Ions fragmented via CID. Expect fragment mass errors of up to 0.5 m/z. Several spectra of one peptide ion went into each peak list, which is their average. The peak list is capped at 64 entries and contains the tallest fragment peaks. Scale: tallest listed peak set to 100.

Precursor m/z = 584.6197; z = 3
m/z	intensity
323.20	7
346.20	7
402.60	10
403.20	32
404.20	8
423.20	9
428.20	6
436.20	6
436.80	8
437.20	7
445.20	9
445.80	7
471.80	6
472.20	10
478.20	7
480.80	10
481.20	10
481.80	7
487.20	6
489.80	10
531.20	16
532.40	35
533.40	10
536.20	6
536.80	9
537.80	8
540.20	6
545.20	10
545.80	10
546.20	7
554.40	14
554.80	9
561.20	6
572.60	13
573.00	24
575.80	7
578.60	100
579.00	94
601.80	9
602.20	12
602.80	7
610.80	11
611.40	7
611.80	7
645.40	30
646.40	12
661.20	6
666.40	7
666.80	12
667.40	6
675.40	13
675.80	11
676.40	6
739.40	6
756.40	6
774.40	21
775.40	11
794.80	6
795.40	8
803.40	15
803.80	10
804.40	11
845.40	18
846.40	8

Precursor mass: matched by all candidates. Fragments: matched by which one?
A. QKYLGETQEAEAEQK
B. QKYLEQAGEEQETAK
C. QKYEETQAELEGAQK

Choice C, QKYEETQAELEGAQK.

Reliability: 99%
Peak labels: 346.20 is y3, 403.20 is y4, 532.40 is y5, 645.40 is y6, 323.20 is y6^2+, 774.40 is y7, 845.40 is y8, 423.20 is y8^2+, 489.80 is b8^2+, 554.40 is b9^2+, 610.80 is b10^2+, 675.40 is b11^2+, 756.40 is y7-H2O, 803.40 is b14^2+ or y14-H2O^2+, 578.60 is prec-H2O^3+, 404.20 is y4 isotope, 533.40 is y5 isotope, 646.40 is y6 isotope, 775.40 is y7 isotope, 846.40 is y8 isotope